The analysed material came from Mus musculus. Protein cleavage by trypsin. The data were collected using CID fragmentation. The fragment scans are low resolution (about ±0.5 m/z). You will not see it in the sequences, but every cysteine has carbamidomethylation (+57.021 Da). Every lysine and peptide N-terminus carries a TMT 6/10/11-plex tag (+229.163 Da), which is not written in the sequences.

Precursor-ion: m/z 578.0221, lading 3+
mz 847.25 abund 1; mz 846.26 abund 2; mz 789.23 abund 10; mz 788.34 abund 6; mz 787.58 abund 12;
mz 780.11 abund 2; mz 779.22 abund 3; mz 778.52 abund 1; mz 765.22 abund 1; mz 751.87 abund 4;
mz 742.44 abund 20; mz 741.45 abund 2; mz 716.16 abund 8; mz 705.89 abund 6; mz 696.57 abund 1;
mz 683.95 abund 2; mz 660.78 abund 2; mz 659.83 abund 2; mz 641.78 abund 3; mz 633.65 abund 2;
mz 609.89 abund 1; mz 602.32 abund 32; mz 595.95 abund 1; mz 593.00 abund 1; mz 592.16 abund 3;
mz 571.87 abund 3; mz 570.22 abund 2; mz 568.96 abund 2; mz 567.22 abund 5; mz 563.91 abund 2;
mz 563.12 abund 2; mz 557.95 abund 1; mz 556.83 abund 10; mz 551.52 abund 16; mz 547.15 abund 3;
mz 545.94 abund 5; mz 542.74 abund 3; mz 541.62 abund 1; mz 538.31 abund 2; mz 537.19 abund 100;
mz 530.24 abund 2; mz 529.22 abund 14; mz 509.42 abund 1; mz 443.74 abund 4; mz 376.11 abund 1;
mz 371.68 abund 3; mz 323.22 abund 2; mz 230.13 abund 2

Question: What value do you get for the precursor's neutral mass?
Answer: A neutral mass of 1731.044 Da follows from (m/z − 1.00728) × 3.

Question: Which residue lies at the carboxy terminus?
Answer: The residue is arginine (R).

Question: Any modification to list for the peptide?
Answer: The answer is no.

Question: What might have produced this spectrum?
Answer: ALDKPVTVQFR
Confidence: firm, 99%

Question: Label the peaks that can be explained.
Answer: 602.32 y8^2, 529.22 b3, 443.74 b4^2, 705.89 b9^2, 530.24 b3 M+1

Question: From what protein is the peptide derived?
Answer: Cadherin EGF LAG seven-pass G-type receptor 2 (Celsr2, Q9R0M0), residues 2297 to 2307.

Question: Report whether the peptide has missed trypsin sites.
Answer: No.